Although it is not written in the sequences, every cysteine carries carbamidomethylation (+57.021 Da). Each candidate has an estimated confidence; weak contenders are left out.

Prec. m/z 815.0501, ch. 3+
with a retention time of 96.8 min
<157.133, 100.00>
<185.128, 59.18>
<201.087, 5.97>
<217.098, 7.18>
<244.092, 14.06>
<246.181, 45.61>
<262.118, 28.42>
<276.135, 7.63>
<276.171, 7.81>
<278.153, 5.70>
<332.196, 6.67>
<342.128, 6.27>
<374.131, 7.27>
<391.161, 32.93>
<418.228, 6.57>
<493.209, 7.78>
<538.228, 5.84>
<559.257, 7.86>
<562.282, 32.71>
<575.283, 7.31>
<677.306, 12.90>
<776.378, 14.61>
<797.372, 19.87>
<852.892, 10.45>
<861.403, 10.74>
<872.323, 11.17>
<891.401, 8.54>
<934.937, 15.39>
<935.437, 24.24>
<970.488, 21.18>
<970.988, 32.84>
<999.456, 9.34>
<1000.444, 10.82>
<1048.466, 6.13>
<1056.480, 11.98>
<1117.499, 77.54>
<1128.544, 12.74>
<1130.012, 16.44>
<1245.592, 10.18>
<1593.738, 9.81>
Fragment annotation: 246.181 -> y2 +VK; 418.228 -> y4 +GD; 562.282 -> y6 +GS; 677.306 -> y7 +D; 776.378 -> y8 +V; 891.401 -> y9 +D; 1117.499 -> y11 +PE; 559.257 -> y11++; 1245.592 -> y12 +K; 1593.738 -> y16; 797.372 -> y16++; 861.403 -> y17++ +Q; 934.937 -> y18++ +F; 999.456 -> y19++ +E; 1056.480 -> y20++ +N; 1130.012 -> y21++ +F; 185.128 -> b2 +AI; 332.196 -> b3 +F; 575.283 -> b5 +NE; 852.892 -> y17-NH3++; 157.133 -> a2; 244.092 -> internal-NE; 262.118 -> internal-FN; 276.135 -> internal-FQ; 276.171 -> internal-FK; 342.128 -> internal-PED; 391.161 -> internal-FNE; 538.228 -> internal-FNEF; 935.437 -> y18++ isotope
Proposed peptide: AIFNEFQGGSFKPEDVDGSGDVK (firm)
Theoretical neutral mass: 2442.1339 Da
Precursor error: -2.2 ppm
Explained intensity: 83%
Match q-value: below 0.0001
Protein match: 2-oxoglutarate dehydrogenase E1 component (sucA, Q5LXC7)
Position in protein: 310-332
Order taken from the database: A1-I2, G8-F11, P13-E14, G18-S19, G20-D21, V22-K23

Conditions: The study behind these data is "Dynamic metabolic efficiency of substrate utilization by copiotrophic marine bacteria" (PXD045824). Organisms in this study: Alteromonas macleodii and Ruegeria pomeroyi DSS-3. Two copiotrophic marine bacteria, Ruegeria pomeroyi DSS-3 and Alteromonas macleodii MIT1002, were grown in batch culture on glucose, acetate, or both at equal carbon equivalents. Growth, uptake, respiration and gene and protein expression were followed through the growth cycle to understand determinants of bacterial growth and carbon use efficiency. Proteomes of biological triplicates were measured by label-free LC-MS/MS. Experimental condition: strain: DSS-3; material: cells; medium: acetate. Proteins were digested with trypsin. Mass spectrometer: Orbitrap Fusion.